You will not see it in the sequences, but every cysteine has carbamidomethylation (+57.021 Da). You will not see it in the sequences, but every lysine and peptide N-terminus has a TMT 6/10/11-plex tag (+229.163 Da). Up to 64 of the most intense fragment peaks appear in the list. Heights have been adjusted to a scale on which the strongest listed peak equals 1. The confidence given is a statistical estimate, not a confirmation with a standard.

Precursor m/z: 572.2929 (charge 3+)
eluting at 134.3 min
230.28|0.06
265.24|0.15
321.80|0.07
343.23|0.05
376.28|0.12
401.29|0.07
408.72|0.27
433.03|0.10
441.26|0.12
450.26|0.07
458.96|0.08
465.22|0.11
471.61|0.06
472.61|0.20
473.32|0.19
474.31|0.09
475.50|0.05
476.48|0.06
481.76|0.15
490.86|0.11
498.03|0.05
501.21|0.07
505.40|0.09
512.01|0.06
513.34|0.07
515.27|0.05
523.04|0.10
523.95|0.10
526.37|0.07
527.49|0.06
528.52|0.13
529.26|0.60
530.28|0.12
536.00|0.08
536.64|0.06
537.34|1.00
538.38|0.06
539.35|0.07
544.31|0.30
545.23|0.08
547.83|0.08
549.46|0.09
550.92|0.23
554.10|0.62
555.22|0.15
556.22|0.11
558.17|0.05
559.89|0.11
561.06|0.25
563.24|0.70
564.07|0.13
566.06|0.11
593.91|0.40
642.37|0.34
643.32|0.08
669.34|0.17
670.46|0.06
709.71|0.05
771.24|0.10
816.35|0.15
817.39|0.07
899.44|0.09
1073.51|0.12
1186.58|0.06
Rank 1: YYLM[Oxidation]QELPQER 99%
Chemical formula: C74[13C]4H120N17[15N]O23S
Calculated monoisotopic mass: 1713.8599 Da
Precursor mass error: -1.8 ppm
Intensity explained: 44%
Peak assignments:
m/z 265.24: y4 2+
m/z 321.80: y5 2+
m/z 408.72: b4 2+
m/z 441.26: y7-H2O 2+
m/z 450.26: y7 2+
m/z 472.61: b5 2+
m/z 523.95: y8 2+
m/z 529.26: y4
m/z 530.28: y4 isotope
m/z 537.34: b6 2+
m/z 593.91: b7 2+
m/z 642.37: y5 or b8 2+
m/z 669.34: b3
m/z 670.46: b3 isotope
m/z 771.24: y6 or b10 2+
m/z 816.35: b4
m/z 817.39: b4 isotope
m/z 899.44: y7
m/z 1073.51: b6
m/z 1186.58: b7

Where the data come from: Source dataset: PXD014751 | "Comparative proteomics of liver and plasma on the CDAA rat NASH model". Sample organism: Rattus norvegicus. Protein digestion was performed with trypsin. Instrument used: Orbitrap Fusion Lumos. Fragmentation used: CID. Fragments were measured at unit resolution, so match them within 0.5 m/z.